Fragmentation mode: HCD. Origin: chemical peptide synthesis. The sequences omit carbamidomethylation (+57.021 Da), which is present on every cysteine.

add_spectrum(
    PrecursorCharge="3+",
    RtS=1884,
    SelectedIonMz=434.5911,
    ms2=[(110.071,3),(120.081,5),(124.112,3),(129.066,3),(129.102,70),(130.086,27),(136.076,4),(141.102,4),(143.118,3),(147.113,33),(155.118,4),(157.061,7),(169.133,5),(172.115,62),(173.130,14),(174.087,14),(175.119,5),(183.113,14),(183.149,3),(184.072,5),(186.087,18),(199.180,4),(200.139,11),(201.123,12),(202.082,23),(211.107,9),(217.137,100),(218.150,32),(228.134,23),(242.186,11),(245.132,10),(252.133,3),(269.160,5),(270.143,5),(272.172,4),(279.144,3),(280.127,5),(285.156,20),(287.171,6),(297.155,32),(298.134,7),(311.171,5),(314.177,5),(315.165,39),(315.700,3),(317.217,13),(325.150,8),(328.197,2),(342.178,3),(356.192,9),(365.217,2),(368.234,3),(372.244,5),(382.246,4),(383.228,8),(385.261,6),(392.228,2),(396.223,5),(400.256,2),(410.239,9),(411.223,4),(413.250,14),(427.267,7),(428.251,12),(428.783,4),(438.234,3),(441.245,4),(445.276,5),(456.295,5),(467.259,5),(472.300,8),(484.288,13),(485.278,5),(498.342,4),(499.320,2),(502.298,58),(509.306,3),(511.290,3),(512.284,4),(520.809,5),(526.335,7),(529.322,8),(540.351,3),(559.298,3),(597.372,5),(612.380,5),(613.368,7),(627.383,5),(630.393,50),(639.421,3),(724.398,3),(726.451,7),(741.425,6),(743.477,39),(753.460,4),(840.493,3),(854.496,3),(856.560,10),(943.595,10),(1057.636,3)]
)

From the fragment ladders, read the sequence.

Precursor m/z 434.5911 at 3+ works out to 1300.751 Da neutral mass.

y series | from C-terminus | start H2O + H+ (19.018):
y1 147.113: +128.095 = K
y2 218.150: +71.037 = A
y3 317.217: +99.067 = V
y4 445.276: +128.059 = Q
y5 502.298: +57.022 = G
y6 630.393: +128.095 = K
y7 743.477: +113.084 = L/I
y8 856.560: +113.083 = L/I
y9 943.595: +87.035 = S
y10 1057.636: +114.041 = N
Delta (MH+ - last y): 244.12 = a gap that fits F + P, or L/I + M (order open)

From these steps alone: {244.12}NSLLKGQVAK. Each L may be isoleucine.

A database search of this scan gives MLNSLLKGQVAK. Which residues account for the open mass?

The gap of 244.12 is ML, calculated 244.125.
Calculated mass 1300.754 Da; observed 1300.751 Da.

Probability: 99%
Assignments:
147.113  y1
218.150  y2
317.217  y3
445.276  y4
502.298  y5
630.393  y6
315.700  y6 2+
743.477  y7
372.244  y7 2+
856.560  y8
428.783  y8 2+
943.595  y9
472.300  y9 2+
1057.636  y10
529.322  y10 2+
245.132  b2
129.102  y1-H2O
130.086  y1-NH3
200.139  y2-H2O
201.123  y2-NH3
427.267  y4-H2O
428.251  y4-NH3
613.368  y6-NH3
726.451  y7-NH3
520.809  y10-NH3 2+
392.228  b7-NH3 2+
217.137  a2
174.087  internal NS-CO
184.072  internal NS-H2O
186.087  internal GQ
202.082  internal NS
228.134  internal LN
242.186  internal LK
285.156  internal GQV
297.155  internal LNS-H2O
315.165  internal LNS
356.192  internal GQVA
413.250  internal KGQV